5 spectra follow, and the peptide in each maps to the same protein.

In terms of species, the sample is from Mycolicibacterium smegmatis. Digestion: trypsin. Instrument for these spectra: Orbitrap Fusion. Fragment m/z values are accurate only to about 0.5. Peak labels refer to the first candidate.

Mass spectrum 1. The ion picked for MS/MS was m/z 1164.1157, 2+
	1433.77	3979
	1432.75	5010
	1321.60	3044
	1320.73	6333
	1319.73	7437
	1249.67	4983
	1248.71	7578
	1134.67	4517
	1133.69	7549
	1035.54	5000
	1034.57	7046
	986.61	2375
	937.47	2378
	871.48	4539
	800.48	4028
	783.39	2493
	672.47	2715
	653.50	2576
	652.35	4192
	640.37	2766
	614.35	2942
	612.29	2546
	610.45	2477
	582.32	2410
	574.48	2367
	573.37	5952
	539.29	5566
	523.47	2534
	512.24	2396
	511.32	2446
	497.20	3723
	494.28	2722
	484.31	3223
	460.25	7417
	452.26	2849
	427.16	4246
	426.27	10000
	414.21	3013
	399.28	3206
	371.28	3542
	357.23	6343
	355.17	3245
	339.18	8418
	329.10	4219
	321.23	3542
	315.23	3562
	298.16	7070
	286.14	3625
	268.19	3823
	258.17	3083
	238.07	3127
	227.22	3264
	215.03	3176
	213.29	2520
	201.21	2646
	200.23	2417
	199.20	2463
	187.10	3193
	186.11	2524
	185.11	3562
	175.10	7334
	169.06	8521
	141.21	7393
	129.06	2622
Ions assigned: y1 +R at 175.10, y4 +GVE at 460.25, y5 +L at 573.37, y6 +V at 672.47, y7 +Q at 800.48, y8 +A at 871.48, y9 +Y at 1034.57, y10 +V at 1133.69, y11 +D at 1248.71, y12 +A at 1319.73, y13 +L at 1432.75, y17++ at 937.47, b2 +AP at 169.06, b4 +ST at 357.23, y7-NH3 at 783.39, b3-H2O at 238.07, b4-H2O at 339.18, a2 at 141.21, a5 at 426.27, y5 isotope at 574.48, y9 isotope at 1035.54, y10 isotope at 1134.67, y11 isotope at 1249.67, y12 isotope at 1320.73, y13 isotope at 1433.77
Candidates:
1) APSTPAEQILADVYAQVLGVER: confident, 99%

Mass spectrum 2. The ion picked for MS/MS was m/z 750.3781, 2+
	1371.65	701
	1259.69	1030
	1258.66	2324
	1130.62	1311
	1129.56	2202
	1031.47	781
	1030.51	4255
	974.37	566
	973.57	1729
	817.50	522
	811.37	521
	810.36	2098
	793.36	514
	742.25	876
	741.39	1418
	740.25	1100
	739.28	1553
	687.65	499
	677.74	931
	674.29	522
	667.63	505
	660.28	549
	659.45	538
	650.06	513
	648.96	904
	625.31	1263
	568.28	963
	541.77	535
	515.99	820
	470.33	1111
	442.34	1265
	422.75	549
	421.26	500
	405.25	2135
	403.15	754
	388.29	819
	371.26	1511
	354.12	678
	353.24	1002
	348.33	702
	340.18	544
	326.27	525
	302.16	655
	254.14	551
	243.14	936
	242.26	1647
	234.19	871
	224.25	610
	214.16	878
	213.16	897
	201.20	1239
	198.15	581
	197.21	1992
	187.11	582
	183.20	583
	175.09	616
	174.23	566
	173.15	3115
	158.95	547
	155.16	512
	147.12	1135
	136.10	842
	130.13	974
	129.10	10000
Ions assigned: y1 +K at 147.12, y2 +S at 234.19, y3 +N at 348.33, y4 +G at 405.25, y5 +Y at 568.28, y6 +G at 625.31, y7 +N at 739.28, y8 +A at 810.36, y9 +Y at 973.57, y10 +G at 1030.51, y10++ at 515.99, y11 +V at 1129.56, y12 +E at 1258.66, y13 +I at 1371.65, b2 +KI at 242.26, b3 +E at 371.26, b4 +V at 470.33, y1-H2O at 129.10, y4-NH3 at 388.29, y8-NH3 at 793.36, b2-H2O at 224.25, b3-H2O at 353.24, a4 at 442.34, prec-H2O++ at 741.39, Y immonium at 136.10, y8 isotope at 811.37, y10 isotope at 1031.47, y11 isotope at 1130.62, y12 isotope at 1259.69
Candidates:
1) KIEVGYANGYGNSK: confident, 99%

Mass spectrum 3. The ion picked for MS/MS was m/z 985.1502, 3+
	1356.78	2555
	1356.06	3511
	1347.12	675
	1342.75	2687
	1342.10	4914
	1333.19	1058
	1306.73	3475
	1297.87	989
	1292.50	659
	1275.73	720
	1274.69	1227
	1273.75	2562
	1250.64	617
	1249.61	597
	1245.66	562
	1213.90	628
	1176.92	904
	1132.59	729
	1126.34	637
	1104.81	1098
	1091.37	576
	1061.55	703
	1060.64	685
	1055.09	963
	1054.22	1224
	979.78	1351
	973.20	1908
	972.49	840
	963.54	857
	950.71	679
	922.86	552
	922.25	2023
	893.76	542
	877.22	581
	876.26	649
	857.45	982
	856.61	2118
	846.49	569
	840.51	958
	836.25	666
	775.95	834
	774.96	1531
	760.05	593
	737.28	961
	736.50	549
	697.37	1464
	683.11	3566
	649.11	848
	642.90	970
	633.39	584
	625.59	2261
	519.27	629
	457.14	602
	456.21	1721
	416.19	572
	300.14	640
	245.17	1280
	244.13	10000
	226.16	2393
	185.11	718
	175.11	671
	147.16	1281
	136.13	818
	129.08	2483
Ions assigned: y1 +K at 147.16, y2 +P at 244.13, b4 at 456.21, b10++ at 519.27, b12++ +PD at 625.59, b13++ +D at 683.11, b15++ +LA at 774.96, b16++ +Y at 856.61, b17++ +M at 922.25, b18++ +T at 972.49, b19++ +Y at 1054.22, b20++ +T at 1104.81, b22++ +SG at 1176.92, b26++ at 1356.06, b18-H2O++ at 963.54, a1 or y1-H2O at 129.08, a2 or y2-H2O at 226.16, y26-H2O++ or y26-NH3++ at 1342.10, Y immonium at 136.13, b4 isotope at 457.14
Candidates:
1) RPSDALSGPRPDDLAYMTYTSGTTGVPK: confident, 98%

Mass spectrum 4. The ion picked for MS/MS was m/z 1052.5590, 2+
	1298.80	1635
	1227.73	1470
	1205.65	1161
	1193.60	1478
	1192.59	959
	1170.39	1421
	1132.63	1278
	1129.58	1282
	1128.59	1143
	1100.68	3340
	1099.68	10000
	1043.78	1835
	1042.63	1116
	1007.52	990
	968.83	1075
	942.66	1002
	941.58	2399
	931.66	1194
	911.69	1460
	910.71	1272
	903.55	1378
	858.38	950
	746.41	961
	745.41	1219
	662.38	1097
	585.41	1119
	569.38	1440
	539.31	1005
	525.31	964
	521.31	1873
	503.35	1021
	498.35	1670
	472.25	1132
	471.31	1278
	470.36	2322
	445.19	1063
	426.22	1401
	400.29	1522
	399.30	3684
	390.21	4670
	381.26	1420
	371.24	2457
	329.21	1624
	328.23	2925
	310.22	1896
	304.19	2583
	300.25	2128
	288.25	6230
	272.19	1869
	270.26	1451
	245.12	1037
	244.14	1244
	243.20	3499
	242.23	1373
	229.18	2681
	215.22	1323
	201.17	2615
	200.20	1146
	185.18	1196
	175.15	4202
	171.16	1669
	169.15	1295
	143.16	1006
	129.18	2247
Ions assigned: y1 +R at 175.15, y2 +L at 288.25, y6 at 662.38, y9 +AAV at 903.55, y11 +PV at 1099.68, y12 +K at 1227.73, y13 +A at 1298.80, y18++ at 931.66, b2 +LE at 243.20, b3 +F at 390.21, b4 +M at 521.31, y2-H2O at 270.26, b4-H2O at 503.35, a2 at 215.22, prec-H2O++ at 1043.78, y11 isotope at 1100.68
Candidates:
1) LEFMLGDAKPVAAVTTGDLR: confident, 99%

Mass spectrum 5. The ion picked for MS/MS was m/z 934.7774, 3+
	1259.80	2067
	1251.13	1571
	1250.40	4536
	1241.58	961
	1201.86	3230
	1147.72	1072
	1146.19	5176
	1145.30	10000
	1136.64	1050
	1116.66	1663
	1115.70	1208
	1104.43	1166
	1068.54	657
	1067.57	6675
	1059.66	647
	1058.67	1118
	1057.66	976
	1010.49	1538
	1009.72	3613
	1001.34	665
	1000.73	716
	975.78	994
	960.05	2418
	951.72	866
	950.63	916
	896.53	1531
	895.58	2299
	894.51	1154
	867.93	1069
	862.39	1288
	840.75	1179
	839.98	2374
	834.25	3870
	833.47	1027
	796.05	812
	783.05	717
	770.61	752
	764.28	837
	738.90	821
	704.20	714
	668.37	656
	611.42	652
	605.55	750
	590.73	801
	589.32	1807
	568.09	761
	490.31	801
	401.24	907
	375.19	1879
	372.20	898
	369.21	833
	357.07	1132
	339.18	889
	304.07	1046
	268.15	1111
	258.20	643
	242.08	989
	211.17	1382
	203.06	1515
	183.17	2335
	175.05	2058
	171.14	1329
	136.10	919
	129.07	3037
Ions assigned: y1 +R at 175.05, y3 +LS at 375.19, y4 +D at 490.31, y5 +V at 589.32, y6 +D at 704.20, y8 +AS at 862.39, y10 +EL at 1104.43, y16++ at 895.58, y17++ +E at 960.05, y18++ +V at 1009.72, y20++ +VD at 1116.66, y21++ +G at 1145.30, y22++ +I at 1201.86, y23++ +P at 1250.40, b2 +SD at 203.06, b3 +T at 304.07, b4 +P at 401.24, Y immonium at 136.10
Candidates:
1) SDTPIGVDVEGHGRYDELASDVDLSR: confident, 99%

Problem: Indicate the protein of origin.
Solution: Linear gramicidin synthetase subunit D (mps2, Q3L891).